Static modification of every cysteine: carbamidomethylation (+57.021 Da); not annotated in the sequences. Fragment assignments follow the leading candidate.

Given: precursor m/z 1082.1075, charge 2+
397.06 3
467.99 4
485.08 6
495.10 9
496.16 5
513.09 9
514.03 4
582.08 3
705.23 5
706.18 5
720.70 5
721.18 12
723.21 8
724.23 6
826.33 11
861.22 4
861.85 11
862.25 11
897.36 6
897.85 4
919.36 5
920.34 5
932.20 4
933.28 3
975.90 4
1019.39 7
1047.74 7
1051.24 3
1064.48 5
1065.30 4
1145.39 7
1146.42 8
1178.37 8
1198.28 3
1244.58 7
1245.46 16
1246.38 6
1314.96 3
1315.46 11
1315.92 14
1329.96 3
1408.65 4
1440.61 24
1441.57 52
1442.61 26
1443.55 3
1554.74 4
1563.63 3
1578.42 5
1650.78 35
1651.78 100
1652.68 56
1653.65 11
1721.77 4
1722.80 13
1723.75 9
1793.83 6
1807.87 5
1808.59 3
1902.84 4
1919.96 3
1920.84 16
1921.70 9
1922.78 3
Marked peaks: y8 = 932.20, y10 +NV = 1145.39, y11 +V = 1244.58, y13 +PV = 1440.61, y13^2 = 721.18, y15 +PL = 1650.78, y15^2 = 826.33, y16 +A = 1721.77, y16^2 = 861.85, b6 = 513.09, b8 +PL = 723.21, b10 +PV = 919.36, b19 = 1919.96, b6-18 = 495.10, b8-18 = 705.23, b19-17 = 1902.84, a6 = 485.08, b6 13C = 514.03
Candidates:
* LTGVAAPLPVVNVDTDMIIPK: 90%
Modifications: none | Monoisotopic mass: 2162.2021 Da | Explained intensity: 25% | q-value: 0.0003 | Neutral mass: 2162.200 Da | Order not shown by the fragments: L1-A5, P7-L8, P9-V10, N12-V13, D14-I19, P20-K21

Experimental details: The sample under study is from Rhizobium cf. leguminosarum. Sample conditions: material: whole cell lysate; treatment: sulfoquinovose. The digestion used trypsin. Mass spectrometer: LTQ Orbitrap Elite. Fragmentation method: CID. MS2 resolution: low (0.5 m/z tolerance).